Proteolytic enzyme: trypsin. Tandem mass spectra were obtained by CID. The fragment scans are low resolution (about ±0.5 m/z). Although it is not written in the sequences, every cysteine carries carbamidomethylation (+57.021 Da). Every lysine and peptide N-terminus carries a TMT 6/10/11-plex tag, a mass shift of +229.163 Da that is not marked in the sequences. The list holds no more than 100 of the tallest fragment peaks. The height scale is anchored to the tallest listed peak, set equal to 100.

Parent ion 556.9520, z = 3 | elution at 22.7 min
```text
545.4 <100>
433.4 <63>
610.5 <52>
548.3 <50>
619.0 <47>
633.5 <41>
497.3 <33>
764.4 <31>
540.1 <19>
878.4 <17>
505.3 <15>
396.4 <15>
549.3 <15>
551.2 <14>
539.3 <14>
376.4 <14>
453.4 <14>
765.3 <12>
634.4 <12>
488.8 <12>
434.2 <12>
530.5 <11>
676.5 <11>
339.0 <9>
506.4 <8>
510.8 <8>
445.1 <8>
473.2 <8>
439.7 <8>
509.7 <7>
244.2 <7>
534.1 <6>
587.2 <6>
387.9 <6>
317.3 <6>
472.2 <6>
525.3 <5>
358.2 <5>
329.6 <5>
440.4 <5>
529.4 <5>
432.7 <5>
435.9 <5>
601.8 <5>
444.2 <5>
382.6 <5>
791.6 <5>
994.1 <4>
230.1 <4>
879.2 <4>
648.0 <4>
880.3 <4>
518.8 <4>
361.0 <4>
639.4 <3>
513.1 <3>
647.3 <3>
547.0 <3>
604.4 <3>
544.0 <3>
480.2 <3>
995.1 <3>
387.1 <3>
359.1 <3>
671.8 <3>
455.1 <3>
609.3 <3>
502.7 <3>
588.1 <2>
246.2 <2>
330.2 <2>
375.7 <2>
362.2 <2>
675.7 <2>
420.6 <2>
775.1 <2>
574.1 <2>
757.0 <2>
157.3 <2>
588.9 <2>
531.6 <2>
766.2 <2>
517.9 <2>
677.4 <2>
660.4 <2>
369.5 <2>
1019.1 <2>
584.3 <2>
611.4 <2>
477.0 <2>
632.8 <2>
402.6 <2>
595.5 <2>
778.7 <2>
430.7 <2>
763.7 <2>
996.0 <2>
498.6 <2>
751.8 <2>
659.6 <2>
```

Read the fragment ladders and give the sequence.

Neutral mass 1667.834 Da (precursor m/z 556.9520, 3+).

Reading the y ions from the C-terminus, with water plus a proton (19.018) as the start:
y1 376.4: +357.4 = K(+229.16)
y2 433.4: +57.0 = G
y3 548.3: +114.9 = D
y4 676.5: +128.2 = Q
y5 791.6: +115.1 = D
Subtracting the last y ion from MH+: 877.2 = unidentified residues

Start at 1.007 (a proton) and follow the b series from the N-terminus:
b2 505.3: +504.3 = tentatively C(+57.02) + D, or F + Q, or M(+15.99) + Q, after taking off the terminal +229.16, order unknown
b3 633.5: +128.2 = Q
b4 764.4: +130.9 = M
b5 878.4: +114.0 = N

These steps get as far as [gap 504.3]QMNDQDGK, leaving the gaps open.

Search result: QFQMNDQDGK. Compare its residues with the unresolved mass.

504.3: [TMT6plex]-QF, 504.290 by calculation
Its calculated mass is 1667.834 Da, and the precursor gives 1667.834.

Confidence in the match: confident
Ions assigned: y4++ at 339.0, y1 at 376.4, y5++ at 396.4, y2 at 433.4, y2 iso1 at 434.2, y6++ at 453.4, b6++ at 497.3, b2 at 505.3, y7++ at 518.8, y3-H2O at 530.5, y3-H2O iso1 at 531.6, y3 at 548.3, y3 iso1 at 549.3, precursor-H2O+++ at 551.2, b8++ at 619.0, b3 at 633.5, b3 iso1 at 634.4, y4 at 676.5, y4 iso1 at 677.4, b4 at 764.4, b4 iso1 at 765.3, y5 at 791.6, b5 at 878.4